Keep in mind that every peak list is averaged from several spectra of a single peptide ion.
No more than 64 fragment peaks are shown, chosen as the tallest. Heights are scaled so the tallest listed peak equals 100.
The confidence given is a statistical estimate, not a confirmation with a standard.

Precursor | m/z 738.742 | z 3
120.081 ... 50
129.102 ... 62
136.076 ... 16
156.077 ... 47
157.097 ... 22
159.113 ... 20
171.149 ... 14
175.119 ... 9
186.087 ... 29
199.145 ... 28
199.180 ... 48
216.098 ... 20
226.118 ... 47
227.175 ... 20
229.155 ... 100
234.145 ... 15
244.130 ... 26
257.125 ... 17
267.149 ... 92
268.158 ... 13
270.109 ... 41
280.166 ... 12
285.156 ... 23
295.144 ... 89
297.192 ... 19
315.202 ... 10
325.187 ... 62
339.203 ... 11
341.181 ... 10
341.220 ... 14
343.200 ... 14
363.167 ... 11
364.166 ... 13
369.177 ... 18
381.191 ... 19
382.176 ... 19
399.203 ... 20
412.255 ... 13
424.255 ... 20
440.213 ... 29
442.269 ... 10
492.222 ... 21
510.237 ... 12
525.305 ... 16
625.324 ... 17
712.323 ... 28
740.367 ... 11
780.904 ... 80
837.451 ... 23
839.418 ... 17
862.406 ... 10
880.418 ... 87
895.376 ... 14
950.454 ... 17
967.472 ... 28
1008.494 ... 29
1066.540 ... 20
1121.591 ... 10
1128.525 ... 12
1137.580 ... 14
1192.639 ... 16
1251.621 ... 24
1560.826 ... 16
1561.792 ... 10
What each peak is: 156.077 (y1 +H), 257.125 (y2 +T), 712.323 (y7), 880.418 (y9 +PA), 1008.494 (y10 +K), 1121.591 (y11 +L), 1192.639 (y12 +A), 1560.826 (y16), 780.904 (y16++), 837.451 (y17++ +L), 157.097 (b2 +GV), 244.130 (b3 +S), 343.200 (b4 +V), 442.269 (b5 +V), 862.406 (y9-H2O), 226.118 (b3-H2O), 325.187 (b4-H2O), 424.255 (b5-H2O), 129.102 (a2), 315.202 (a4), 270.109 (int(PGD)), 297.192 (int(KPA)), 369.177 (int(PGDV)), 440.213 (int(PGDVA))
Proposed sequence: GVSVVVLPGDVALKPAPEGATTH
Match confidence: 99%
Molecular formula: C99H164N26O31
Explained intensity: 44%
Bond coverage: 13 of 22
Order not fixed by the main ion series: G1-V2, P8-V11, P15-A16, P17-T21

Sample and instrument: The sample was sourced from Escherichia coli. The fragments were produced by HCD.